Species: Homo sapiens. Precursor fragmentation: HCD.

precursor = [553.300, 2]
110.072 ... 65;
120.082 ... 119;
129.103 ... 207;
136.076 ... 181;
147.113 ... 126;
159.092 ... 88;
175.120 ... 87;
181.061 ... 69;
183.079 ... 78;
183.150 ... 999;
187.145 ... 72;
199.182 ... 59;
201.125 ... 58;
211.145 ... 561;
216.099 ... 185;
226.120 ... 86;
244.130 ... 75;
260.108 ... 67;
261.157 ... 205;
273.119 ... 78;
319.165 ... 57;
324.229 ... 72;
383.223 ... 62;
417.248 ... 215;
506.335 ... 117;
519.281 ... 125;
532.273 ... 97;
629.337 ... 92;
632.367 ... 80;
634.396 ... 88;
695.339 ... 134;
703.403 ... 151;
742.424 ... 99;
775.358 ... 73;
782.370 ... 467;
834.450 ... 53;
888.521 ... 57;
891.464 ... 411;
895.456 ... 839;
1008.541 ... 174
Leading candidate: PIISYDGVNK, probability 99%
Modified residues: none | Chemical formula: C50H80N12O16 | Theoretical neutral mass: 1104.5815 Da | Explained intensity: 64% | Cleavages seen: 8 of 9 | From protein: Target of rapamycin complex subunit LST8 (MLST8, Q9BVC4) | Precursor neutral mass: 1104.585 Da | Residues the ladder does not order: G7-V8
Labelled peaks: 147.113 (y1 +K), 261.157 (y2 +N), 417.248 (y4 +GV), 532.273 (y5 +D), 695.339 (y6 +Y), 782.370 (y7 +S), 895.456 (y8 +I), 1008.541 (y9 +I), 211.145 (b2 +PI), 324.229 (b3 +I), 129.103 (y1-H2O), 244.130 (y2-NH3), 183.150 (a2), 201.125 (internal-IS), 136.076 (imm. Y)